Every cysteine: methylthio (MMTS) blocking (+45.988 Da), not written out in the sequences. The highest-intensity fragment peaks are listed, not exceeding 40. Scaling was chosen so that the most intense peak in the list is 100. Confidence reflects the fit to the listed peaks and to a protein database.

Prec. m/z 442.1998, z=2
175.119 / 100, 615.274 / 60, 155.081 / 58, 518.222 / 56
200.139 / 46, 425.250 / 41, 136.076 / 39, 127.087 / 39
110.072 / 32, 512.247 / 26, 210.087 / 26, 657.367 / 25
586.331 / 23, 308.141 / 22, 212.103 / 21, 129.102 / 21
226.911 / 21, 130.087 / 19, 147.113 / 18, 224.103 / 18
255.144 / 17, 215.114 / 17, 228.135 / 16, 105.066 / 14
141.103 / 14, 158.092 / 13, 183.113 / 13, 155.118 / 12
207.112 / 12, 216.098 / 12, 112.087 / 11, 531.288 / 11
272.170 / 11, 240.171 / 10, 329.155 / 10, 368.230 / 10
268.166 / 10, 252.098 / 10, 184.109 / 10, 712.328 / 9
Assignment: NGPPPCPR
How sure: 99%
Chemical formula: C36H58N12O10S2; Monoisotopic mass: 882.3840 Da; Error: +1.2 ppm; Bonds covered: 5 of 7; Protein match: Host cell factor 1 (HCFC1, P51610); Position in protein: 130-137; Protein's organism: Homo sapiens; Observed mass: 882.385 Da
Matched peaks: 112.09 imm. R-NH3, 158.09 y1-NH3, 175.12 y1, 252.10 b3-NH3, 255.14 y2-NH3, 272.17 y2, 308.14 y5²⁺, 518.22 y4, 615.27 y5, 712.33 y6

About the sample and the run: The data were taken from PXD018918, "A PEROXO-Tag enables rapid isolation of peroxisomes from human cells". Sample from Homo sapiens. The sample: strain: HEK293T; material: whole-cell lysate; extract: none (whole-cell digest); pool: Control-PEROXO and HA-PEROXO cells combined, high pH fractionated. Digest: trypsin. Mass spectrometer used: Q Exactive HF-X.